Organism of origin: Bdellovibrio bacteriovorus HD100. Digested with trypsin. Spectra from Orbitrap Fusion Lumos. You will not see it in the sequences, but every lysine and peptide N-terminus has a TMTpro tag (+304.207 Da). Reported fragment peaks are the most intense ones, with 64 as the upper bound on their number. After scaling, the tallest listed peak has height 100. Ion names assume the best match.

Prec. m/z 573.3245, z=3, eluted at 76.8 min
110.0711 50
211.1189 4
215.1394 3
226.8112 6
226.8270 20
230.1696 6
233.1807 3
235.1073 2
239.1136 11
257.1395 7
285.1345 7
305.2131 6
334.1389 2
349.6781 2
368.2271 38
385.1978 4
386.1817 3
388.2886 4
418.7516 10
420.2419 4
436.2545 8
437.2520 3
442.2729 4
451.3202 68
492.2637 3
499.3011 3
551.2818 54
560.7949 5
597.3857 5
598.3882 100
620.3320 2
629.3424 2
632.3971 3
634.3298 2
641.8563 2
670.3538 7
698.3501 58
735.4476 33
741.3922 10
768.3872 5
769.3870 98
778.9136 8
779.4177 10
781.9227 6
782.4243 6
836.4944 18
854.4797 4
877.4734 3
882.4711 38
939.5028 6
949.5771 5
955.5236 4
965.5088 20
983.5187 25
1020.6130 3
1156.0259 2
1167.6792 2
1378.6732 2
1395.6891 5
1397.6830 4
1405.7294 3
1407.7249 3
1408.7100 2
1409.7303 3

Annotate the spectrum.
- imm(H), 110.0711
- internal TH-CO, 211.1189
- internal LT, 215.1394
- internal TH, 239.1136
- internal HF-CO, 257.1395
- internal HF, 285.1345
- tag ion, 305.2131
- internal DFA, 334.1389
- y3++, 368.2271
- internal THF, 386.1817
- y4++, 418.7516
- b1, 436.2545
- y1, 451.3202
- b2, 551.2818
- b7++, 560.7949
- y2, 598.3882
- b8++, 634.3298
- y8++, 641.8563
- a3, 670.3538
- b3, 698.3501
- y3, 735.4476
- a4, 741.3922
- b4, 769.3870
- y4, 836.4944
- a5, 854.4797
- b5, 882.4711
- y5, 949.5771
- a6, 955.5236
- b6-H2O, 965.5088
- b6, 983.5187
- y6, 1020.6130
- y7, 1167.6792

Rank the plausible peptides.
1. MDFALTHFK - confident, 99%